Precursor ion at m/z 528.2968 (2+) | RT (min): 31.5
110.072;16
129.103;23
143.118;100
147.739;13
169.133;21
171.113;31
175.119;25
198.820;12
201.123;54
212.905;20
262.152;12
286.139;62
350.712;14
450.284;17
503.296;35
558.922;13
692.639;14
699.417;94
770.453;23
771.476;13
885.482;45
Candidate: AVDAPVVQTR (very high, 99%)
Mods: none
Chemical formula: C45H78N14O15
Theoretical neutral mass: 1054.5771 Da
Mass error: +1.8 ppm
Explained intensity: 63%
Backbone bonds with an ion: 5 of 9
Observed mass: 1054.579 Da
Peak labels:
| m/z | ion |
|---|---|
| 143.118 | a(2) |
| 171.113 | b(2) |
| 175.119 | y(1) |
| 286.139 | b(3) |
| 503.296 | y(4) |
| 699.417 | y(6) |
| 770.453 | y(7) |
| 885.482 | y(8) |

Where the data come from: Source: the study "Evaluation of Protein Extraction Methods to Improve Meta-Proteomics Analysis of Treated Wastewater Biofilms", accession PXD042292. The proteins had been digested by trypsin. Measurements were performed with Q Exactive HF as the instrument.